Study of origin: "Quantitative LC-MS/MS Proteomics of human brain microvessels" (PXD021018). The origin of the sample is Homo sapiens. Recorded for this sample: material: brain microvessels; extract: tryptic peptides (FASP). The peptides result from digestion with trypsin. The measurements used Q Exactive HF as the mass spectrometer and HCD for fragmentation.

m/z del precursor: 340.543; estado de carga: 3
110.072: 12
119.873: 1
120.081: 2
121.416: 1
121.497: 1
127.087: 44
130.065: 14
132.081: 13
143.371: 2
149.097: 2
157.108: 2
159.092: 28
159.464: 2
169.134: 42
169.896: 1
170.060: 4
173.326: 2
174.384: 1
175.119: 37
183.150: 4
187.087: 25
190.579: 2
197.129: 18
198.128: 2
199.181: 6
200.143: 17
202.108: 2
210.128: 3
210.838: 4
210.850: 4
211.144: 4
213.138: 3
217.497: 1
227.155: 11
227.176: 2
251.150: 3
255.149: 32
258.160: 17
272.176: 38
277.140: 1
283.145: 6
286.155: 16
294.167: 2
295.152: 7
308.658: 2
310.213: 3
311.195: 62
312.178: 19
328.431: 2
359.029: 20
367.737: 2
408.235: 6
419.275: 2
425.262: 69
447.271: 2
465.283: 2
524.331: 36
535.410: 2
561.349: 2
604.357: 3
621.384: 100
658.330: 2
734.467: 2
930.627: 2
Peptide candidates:
  VWLPVLHR - 99%
Matched intensity: 63% | Measured neutral mass: 1018.607 Da | Termini: one end was not made by the enzyme
Peak annotations: 110.072 [imm(H)], 157.108 [y1-H2O], 159.092 [imm(W)], 169.134 [PV-CO internal], 175.119 [y1], 183.150 [LP-CO internal], 197.129 [PV internal], 211.144 [LP internal], 251.150 [LH internal], 258.160 [a2], 286.155 [b2], 294.167 [y2-H2O], 295.152 [y2-NH3], 310.213 [LPV internal], 311.195 [y5²⁺], 312.178 [y2], 367.737 [y6²⁺], 408.235 [y3-NH3], 425.262 [y3], 447.271 [PVLH internal], 524.331 [y4], 604.357 [y5-NH3], 621.384 [y5], 734.467 [y6]